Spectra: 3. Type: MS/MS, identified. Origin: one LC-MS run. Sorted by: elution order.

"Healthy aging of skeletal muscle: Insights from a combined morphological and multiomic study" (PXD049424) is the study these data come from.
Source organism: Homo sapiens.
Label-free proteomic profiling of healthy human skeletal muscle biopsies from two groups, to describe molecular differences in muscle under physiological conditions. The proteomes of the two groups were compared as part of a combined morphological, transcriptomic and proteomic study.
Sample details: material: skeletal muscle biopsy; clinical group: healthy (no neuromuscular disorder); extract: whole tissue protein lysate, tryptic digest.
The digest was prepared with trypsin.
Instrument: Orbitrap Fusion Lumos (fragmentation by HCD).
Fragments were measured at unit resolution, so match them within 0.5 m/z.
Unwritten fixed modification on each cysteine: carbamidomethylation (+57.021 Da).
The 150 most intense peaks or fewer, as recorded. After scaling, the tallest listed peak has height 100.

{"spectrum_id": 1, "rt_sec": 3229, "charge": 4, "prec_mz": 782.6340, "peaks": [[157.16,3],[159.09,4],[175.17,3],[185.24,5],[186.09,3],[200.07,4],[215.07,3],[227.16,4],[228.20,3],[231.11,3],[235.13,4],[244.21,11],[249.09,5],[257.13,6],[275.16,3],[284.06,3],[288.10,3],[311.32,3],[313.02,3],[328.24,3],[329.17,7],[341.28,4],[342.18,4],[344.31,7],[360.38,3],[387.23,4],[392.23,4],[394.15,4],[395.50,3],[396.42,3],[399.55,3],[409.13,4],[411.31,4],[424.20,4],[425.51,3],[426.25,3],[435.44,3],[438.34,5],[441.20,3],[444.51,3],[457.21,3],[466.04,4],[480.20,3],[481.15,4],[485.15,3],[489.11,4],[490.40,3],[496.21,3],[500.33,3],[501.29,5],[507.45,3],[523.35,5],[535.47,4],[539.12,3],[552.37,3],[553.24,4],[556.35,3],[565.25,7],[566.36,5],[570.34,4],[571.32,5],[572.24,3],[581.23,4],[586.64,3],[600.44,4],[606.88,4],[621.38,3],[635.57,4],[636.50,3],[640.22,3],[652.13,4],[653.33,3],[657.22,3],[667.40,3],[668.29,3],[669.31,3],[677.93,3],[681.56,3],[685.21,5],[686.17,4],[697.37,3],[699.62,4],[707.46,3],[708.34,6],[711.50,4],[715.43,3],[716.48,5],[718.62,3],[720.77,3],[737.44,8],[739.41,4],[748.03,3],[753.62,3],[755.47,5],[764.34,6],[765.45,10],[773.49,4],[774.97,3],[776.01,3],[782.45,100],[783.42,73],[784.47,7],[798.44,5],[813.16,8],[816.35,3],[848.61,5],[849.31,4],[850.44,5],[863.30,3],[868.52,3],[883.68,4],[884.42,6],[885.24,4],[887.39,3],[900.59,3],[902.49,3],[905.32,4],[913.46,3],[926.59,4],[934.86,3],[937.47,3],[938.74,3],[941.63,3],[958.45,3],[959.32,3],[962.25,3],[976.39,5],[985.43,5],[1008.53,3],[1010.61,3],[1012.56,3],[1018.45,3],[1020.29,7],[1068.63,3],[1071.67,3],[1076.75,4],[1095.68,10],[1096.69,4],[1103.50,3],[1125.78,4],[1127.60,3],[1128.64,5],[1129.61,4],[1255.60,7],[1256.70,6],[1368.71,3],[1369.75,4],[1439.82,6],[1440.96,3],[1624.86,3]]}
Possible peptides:
- QHQGTYTCIASNAAGQALCSASLHVSGLPK (confidence 99%)
Intensity explained: 18%; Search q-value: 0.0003; From protein: Obscurin (OBSCN, Q5VST9); Protein positions: 5442-5471; Organism: Homo sapiens; Order taken from the database: Q1-Q3, G4-T5, A10-N12, G15-Q16, A21-S22, S26-L28, P29-K30
Fragment matches:
  244.21 y2
  1095.68 y11
  813.16 y16(2+)
  737.44 y7
  1020.29 y21(2+)
  1255.60 y12
  1256.70 y12 M+1
  1439.82 y14
  884.42 y18(2+)
  848.61 y17(2+)
  976.39 b8
  501.29 y5
  850.44 y8
  1076.75 y22(2+)
  600.44 y6
  1096.69 y11 M+1
  394.15 b3
  816.35 b7
  1440.96 y14 M+1
  958.45 b8-H2O
  715.43 b6
  697.37 b6-H2O
  552.37 b5
  1624.86 y16
  1008.53 y10
  1368.71 y13
  681.56 b12(2+)

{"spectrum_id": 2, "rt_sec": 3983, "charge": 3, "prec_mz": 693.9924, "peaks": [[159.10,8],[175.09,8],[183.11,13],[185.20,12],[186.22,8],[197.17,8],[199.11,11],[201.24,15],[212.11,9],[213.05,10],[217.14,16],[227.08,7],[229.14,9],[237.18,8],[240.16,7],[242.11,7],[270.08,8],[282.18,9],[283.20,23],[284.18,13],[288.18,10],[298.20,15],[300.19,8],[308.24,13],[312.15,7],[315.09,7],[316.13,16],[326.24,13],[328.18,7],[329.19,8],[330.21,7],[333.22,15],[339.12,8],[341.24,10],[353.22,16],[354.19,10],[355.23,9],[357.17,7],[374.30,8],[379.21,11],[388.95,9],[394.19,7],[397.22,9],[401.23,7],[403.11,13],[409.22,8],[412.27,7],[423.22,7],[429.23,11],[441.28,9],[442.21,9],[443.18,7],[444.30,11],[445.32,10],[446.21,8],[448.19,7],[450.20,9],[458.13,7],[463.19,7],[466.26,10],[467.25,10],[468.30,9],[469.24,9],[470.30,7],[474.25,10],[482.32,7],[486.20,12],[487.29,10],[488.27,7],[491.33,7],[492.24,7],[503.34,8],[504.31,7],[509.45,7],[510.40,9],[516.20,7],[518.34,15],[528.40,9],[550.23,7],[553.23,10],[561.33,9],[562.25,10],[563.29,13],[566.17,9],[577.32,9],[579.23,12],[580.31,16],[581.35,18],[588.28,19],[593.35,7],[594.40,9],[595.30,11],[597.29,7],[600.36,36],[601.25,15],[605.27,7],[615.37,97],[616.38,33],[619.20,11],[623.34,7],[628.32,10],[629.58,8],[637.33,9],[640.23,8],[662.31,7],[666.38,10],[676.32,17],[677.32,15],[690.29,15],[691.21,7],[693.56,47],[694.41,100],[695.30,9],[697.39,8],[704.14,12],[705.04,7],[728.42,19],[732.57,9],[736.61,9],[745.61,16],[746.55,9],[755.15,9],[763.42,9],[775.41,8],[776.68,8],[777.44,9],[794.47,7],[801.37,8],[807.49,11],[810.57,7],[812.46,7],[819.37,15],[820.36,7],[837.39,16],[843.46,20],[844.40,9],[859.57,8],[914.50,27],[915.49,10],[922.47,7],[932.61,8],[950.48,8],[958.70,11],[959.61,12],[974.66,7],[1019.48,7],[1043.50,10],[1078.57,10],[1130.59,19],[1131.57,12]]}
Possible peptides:
- ESASFDAEISEADIPGQWK (confidence 99%)
Intensity explained: 25%; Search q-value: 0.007; From protein: Titin (TTN, Q8WZ42); Protein positions: 12339-12357; Organism: Homo sapiens; Order taken from the database: E1-S2, S4-D6, A7-E8, W18-K19
Fragment matches:
  615.37 y5
  616.38 y5 M+1
  914.50 y8
  843.46 y7
  728.42 y6
  1130.59 y10
  837.39 b8
  217.14 b2
  819.37 b8-H2O
  333.22 y2
  690.29 b7-H2O
  518.34 y4
  1131.57 y10 M+1
  444.30 y3-NH3
  199.11 b2-H2O
  288.18 b3
  1043.50 y9
  915.49 y8 M+1
  844.40 y7 M+1
  637.33 b6
  932.61 y17(2+)
  950.48 b9
  159.10 imm. W
  810.57 b16(2+)
  1019.48 b10-H2O
  691.21 b7-H2O M+1
  820.36 b8-H2O M+1
  357.17 b4-H2O

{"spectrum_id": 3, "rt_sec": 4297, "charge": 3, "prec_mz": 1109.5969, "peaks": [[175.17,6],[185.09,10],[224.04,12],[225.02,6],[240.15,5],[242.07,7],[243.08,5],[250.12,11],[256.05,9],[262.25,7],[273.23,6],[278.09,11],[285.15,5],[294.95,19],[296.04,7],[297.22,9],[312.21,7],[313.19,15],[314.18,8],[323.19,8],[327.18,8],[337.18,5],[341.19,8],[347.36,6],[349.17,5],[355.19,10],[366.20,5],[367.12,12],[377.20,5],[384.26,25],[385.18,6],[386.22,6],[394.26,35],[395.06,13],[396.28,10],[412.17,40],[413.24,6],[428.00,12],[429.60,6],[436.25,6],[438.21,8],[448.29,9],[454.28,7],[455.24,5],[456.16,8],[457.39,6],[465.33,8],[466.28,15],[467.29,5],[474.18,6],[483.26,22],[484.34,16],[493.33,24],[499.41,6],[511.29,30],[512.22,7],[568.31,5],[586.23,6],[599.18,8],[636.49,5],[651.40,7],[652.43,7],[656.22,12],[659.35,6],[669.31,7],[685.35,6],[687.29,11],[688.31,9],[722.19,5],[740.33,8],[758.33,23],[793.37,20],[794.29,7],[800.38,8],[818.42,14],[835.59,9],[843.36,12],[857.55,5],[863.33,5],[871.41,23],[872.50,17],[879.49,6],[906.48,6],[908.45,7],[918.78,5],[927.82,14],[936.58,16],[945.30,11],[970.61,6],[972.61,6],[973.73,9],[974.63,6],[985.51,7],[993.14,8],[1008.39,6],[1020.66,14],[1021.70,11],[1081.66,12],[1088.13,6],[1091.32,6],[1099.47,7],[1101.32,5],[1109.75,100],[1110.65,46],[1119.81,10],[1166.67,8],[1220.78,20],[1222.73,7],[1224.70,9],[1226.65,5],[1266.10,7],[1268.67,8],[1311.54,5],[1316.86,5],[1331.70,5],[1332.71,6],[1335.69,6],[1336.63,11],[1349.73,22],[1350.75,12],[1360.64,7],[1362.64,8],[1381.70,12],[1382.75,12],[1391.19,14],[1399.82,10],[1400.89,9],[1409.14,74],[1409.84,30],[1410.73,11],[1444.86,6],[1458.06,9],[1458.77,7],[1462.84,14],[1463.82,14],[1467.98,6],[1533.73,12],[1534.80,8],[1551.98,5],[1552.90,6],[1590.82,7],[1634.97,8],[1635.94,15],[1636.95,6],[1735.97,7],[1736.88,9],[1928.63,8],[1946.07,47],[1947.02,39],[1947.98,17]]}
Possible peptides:
- GPSAVVPSTSTGGVALPITTAIETVNIHGDHSLK (confidence 99%)
Intensity explained: 38%; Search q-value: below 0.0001; From protein: Isoform 4 of Microtubule-associated protein 4 (MAP4, P27816-4); Protein positions: 102-135; Organism: Homo sapiens; Order taken from the database: G1-S3, P7-S8, T9-S10, T11-A15, P17-I18, T24-V25, H28-D30, S32-L33
Fragment matches:
  1409.14 y28(2+)
  1946.07 y18
  412.17 b5
  1947.02 y18 M+1
  394.26 b5-H2O
  511.29 b6
  384.26 a5
  493.33 b6-H2O
  1349.73 y12
  1220.78 y11
  793.37 y7
  484.34 y4
  313.19 b4
  466.28 y4-H2O
  1462.84 y13
  1463.82 y13 M+1
  1020.66 y9
  1381.70 b16
  1382.75 b16 M+1
  1533.73 y14
  1350.75 y12 M+1
  1021.70 y9 M+1
  1736.88 y16 M+1
  973.73 y18(2+)
  1634.97 y15
  1534.80 y14 M+1
  1268.67 b15
  794.29 y7 M+1
  512.22 b6 M+1
  1735.97 y16
  1458.77 y29(2+)
  242.07 b3
  1590.82 b33(2+)
  1222.73 y24(2+)
  413.24 b5 M+1
  972.61 y29(3+)
  347.36 y3
  1332.71 y12-NH3
  906.48 y8
  1331.70 y12-H2O
  1316.86 y26(2+)
  285.15 a4